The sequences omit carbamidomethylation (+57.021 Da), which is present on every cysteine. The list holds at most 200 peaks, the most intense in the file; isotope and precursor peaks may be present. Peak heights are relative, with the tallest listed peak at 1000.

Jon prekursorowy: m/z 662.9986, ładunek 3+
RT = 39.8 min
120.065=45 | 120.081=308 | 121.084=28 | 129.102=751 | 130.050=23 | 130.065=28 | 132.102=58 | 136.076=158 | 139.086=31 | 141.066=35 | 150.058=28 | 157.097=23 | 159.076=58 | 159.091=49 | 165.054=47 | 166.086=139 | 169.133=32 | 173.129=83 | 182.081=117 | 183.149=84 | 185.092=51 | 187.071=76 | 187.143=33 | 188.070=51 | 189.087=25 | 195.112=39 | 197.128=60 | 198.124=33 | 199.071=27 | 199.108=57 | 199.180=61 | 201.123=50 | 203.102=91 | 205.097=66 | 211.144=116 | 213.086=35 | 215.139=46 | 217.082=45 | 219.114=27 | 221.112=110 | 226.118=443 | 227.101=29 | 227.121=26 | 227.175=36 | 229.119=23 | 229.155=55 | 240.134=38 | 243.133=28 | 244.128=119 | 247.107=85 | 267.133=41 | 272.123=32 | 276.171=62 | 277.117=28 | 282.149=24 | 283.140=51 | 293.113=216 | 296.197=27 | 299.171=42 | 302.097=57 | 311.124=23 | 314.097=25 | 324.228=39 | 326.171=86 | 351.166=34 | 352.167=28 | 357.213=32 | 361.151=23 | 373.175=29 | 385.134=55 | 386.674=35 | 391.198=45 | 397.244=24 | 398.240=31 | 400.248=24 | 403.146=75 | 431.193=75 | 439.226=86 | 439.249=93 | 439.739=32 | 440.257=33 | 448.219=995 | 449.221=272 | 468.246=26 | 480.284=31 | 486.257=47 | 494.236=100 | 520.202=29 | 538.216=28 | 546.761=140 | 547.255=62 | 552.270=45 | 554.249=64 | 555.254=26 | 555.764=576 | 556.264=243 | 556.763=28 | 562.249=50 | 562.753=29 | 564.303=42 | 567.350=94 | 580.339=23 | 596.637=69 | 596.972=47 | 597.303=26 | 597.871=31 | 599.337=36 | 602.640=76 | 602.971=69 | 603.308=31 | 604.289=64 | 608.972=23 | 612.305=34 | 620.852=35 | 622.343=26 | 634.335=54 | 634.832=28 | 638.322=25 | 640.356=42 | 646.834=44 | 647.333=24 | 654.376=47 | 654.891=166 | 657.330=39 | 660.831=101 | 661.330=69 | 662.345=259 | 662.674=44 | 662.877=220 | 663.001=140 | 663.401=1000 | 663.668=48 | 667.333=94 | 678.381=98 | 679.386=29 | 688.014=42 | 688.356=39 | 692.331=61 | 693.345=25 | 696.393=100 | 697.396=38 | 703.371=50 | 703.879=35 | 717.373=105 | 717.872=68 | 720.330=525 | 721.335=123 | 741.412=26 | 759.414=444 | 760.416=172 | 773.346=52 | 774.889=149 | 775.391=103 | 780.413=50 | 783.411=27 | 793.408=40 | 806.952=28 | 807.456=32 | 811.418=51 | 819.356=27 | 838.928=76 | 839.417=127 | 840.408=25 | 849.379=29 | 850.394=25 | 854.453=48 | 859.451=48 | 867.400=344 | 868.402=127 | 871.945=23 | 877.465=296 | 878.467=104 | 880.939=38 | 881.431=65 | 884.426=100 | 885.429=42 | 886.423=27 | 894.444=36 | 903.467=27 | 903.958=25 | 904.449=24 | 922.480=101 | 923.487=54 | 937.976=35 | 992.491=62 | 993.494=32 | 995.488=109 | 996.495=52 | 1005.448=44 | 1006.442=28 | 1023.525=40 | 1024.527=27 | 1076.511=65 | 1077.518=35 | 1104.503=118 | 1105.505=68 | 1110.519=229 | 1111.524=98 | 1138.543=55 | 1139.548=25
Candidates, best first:
* SRYSPEFKDPLIDKEY (99%)
Modified residues: none
Matched intensity: 35%
Bond coverage: 11 of 15
Protein match: Small ribosomal subunit protein uS7m (MRPS7, Q9Y2R9)
Species: Homo sapiens
Precursor neutral mass: 1985.974 Da
Fragment assignments: y1 182.081; y2 311.124; y4 554.249; y5 667.333; y6 780.413; y7 877.465; y8 992.491; y10++ 634.335; b4 494.236; b6 720.330; b7 867.400; b8 995.488; b9 1110.519; b9++ 555.764; b10++ 604.289; b11++ 660.831; b12++ 717.373; b13++ 774.889; b14++ 838.928; y2-H2O 293.113; y7-H2O 859.451; b9-H2O++ 546.761; b9-NH3++ 547.255; b15-H2O++ 894.444; a6 692.331; parent+++ 663.001; int PLI 324.228; int DPL 326.171; int IDK 357.213; int FKD 391.198; int IDKE 486.257; int PLIDK 567.350; int PLIDKE 696.393; imm(F) 120.081; imm(Y) 136.076; imm(F) iso1 121.084; y4 iso1 555.254; b9++ iso1 556.264; b9++ iso2 556.763; y10++ iso1 634.832; b11++ iso1 661.330; int PLIDKE iso1 697.396; b12++ iso1 717.872; b6 iso1 721.335; b13++ iso1 775.391; b7 iso1 868.402; y7 iso1 878.467; y8 iso1 993.494; b8 iso1 996.495; b9 iso1 1111.524

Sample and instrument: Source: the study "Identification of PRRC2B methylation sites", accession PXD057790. Material from Homo sapiens was analysed. Recorded for this sample: strain: HEK 293T; extract: chymotrypsin digest. The proteins underwent chymotrypsin digestion. Which instrument and fragmentation? Q Exactive and HCD.